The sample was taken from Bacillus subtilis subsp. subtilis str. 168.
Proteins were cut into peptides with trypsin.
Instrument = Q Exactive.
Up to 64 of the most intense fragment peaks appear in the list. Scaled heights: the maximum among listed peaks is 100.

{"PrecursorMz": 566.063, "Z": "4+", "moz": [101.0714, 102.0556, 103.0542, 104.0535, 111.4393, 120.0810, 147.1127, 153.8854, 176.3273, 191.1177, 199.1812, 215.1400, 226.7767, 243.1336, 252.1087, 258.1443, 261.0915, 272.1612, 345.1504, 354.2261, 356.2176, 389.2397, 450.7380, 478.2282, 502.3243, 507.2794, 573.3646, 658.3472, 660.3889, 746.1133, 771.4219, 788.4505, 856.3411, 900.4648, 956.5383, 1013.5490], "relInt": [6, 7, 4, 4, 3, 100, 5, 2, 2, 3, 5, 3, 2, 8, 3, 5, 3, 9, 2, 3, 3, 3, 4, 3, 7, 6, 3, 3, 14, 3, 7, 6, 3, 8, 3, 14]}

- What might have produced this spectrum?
  NHVGHIIELIEAFQSALIEK
Estimated confidence: very high

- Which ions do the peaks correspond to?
  y1 147.1127 | y3 389.2397 | y4 502.3243 | y5 573.3646 | y6 660.3889 | y7 788.4505 | b2 252.1087 | b6 658.3472 | b7 771.4219 | b8 900.4648 | b8^2 450.7380 | b9 1013.5490 | b9^2 507.2794 | y2-H2O 258.1443 | int. IE-CO 215.1400 | int. IE 243.1336 | int. SAL 272.1612 | int. IIE 356.2176 | immonium Q 101.0714 | immonium E 102.0556 | immonium F 120.0810

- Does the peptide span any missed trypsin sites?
  There are none.

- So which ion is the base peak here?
  For m/z 120.0810, the assignment is immonium F: the immonium ion of phenylalanine.

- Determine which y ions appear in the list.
  y1, y3, y4, y5, y6 and y7.